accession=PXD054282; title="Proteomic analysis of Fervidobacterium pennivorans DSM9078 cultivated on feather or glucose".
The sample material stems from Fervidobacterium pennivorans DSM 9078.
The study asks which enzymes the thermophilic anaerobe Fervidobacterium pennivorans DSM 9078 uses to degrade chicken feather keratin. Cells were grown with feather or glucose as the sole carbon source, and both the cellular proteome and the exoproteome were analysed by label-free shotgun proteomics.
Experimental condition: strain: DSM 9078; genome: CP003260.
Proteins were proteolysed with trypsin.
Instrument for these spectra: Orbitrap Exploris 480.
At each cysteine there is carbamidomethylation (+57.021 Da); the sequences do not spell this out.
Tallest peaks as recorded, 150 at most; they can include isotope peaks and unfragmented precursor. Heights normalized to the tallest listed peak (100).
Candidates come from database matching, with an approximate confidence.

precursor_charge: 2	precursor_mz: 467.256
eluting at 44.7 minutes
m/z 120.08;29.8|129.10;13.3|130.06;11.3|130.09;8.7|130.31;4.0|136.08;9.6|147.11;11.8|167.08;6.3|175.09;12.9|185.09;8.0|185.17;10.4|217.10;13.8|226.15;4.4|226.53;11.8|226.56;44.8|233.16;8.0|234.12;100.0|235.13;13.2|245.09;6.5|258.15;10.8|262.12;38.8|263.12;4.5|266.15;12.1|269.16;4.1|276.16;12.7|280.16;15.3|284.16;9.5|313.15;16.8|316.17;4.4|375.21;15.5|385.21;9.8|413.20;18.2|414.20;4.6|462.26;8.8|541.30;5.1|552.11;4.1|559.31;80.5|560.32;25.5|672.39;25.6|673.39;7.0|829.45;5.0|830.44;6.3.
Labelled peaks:
| m/z | ion |
|---|---|
| 147.11 | y1 +K |
| 276.16 | y2 +E |
| 462.26 | y4 +SV |
| 559.31 | y5 +P |
| 280.16 | y5++ |
| 672.39 | y6 +I |
| 262.12 | b2 +NF |
| 129.10 | y1-H2O |
| 130.09 | y1-NH3 |
| 258.15 | y2-H2O |
| 541.30 | y5-H2O |
| 245.09 | b2-NH3 |
| 234.12 | a2 |
| 167.08 | int(PS-H2O) |
| 185.09 | int(PS) |
| 266.15 | int(PSV-H2O) |
| 284.16 | int(PSV) |
| 120.08 | imm. F |
| 235.13 | a2 iso1 |
| 263.12 | b2 iso1 |
| 560.32 | y5 iso1 |
| 673.39 | y6 iso1 |
First choice: NFIPSVEK
Confidence: 0.99
Elemental formula: C43H68N10O13; Calculated monoisotopic mass: 932.4967 Da; Cleavages seen: 5 of 7; Protein match: Elongation factor G (Ferpe_0029, H9U9J8); Position in protein: 520-527; Species: Fervidobacterium pennivorans